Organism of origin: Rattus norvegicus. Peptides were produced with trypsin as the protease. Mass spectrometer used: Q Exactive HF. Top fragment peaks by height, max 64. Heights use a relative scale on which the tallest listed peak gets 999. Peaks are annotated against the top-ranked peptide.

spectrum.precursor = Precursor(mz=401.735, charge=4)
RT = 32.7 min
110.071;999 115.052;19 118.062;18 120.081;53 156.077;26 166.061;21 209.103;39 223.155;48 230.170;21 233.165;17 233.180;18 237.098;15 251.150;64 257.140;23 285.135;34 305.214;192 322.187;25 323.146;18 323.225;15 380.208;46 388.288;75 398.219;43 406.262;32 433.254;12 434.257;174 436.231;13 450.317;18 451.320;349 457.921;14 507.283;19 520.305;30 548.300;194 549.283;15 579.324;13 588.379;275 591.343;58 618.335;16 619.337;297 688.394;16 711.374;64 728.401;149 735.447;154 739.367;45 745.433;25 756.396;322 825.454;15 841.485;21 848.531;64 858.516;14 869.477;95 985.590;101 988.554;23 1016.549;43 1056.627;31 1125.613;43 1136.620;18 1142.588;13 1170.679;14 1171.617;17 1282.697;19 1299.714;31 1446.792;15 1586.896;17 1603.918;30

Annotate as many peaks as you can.
y1 451.320 | y2 588.379 | y3 735.447 | y4 848.531 | y5 985.590 | y6 1056.627 | y7 1170.679 | b1 434.257 | b2 548.300 | b3 619.337 | b4 756.396 | b5 869.477 | b6 1016.549 | b4-NH3 739.367 | a1 406.262 | a2 520.305 | a3 591.343 | a4 728.401 | a5 841.485 | a6 988.554 | parent 1603.918 | internal-AH 209.103 | internal-HL-CO 223.155 | internal-HL 251.150 | internal-FH-CO 257.140 | internal-FH 285.135 | internal-AHL 322.187 | internal-NAH 323.146 | internal-HLF 398.219 | internal-NAHL 436.231 | imm(H) 110.071 | imm(F) 120.081 | tag ion 305.214

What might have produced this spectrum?
[+304.2071]-ENAHLFHK[+304.2071]
Certainty: very strong

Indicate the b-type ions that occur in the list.
b1, b2, b3, b4, b5 and b6.